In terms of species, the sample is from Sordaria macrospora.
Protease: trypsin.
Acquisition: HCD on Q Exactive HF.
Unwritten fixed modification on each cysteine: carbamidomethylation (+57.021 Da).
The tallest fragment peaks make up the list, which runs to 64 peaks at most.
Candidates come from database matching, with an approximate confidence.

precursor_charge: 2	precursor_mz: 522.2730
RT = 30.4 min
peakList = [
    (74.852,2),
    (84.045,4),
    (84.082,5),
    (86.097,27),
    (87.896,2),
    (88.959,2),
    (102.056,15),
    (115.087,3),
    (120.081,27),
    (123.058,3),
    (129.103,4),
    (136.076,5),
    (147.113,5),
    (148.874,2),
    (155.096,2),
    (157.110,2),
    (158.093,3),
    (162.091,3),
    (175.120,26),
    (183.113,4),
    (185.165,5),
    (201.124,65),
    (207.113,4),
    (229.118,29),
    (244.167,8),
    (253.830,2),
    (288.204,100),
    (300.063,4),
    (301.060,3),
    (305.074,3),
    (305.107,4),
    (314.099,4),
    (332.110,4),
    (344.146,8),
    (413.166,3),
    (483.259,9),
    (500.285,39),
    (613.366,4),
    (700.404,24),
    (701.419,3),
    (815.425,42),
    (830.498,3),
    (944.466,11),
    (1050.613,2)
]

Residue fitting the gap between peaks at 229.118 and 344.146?
The two peaks differ by 115.028; this matches aspartate (D), residue mass 115.027.

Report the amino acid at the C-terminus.
Arginine (R)

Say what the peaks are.
ion	m/z
y1+ +R	175.120
y2+ +L	288.204
y4+ +PD	500.285
y5+ +L	613.366
y6+ +S	700.404
y7+ +D	815.425
y8+ +E	944.466
b2+ +VE	229.118
b3+ +D	344.146
y1-H2O+	157.110
y1-NH3+	158.093
y4-NH3+	483.259
b4-H2O+	413.166
a2+	201.124
int EDS-H2O	314.099
int EDS	332.110
E-H2O immonium	84.045
L/I immonium	86.097
E immonium	102.056

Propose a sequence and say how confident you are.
{"VEDSLPDLR": "99%"}

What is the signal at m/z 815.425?
m/z: 815.425 | Ion: y7+ | Description: the last 7 residues (DSLPDLR), charge 1+